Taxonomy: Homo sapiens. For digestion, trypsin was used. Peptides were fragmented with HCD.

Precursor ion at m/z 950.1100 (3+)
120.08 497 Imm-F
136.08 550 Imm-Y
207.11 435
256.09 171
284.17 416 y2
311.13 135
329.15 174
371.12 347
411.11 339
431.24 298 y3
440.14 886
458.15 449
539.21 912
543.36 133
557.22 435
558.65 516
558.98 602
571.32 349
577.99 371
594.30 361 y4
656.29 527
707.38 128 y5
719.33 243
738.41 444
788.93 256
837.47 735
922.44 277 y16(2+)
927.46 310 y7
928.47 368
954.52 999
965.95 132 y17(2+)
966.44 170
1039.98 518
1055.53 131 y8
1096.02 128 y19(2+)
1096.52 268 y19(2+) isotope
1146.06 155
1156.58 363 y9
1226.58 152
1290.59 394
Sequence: (ac)-NTDSVVIFSGEGSDELTQGYIYFHK 0.90
Elemental formula: C128H186N30O44 | Precursor error: -5.5 ppm | Share of listed intensity explained: 26% | Protein: Asparagine synthetase [glutamine-hydrolyzing] (ASNS, P08243) | Species: Homo sapiens | Neutral mass: 2847.308 Da | Stretches of unproven order: N1-V6, I7-F8, G10-L16, G19-Y20, H24-K25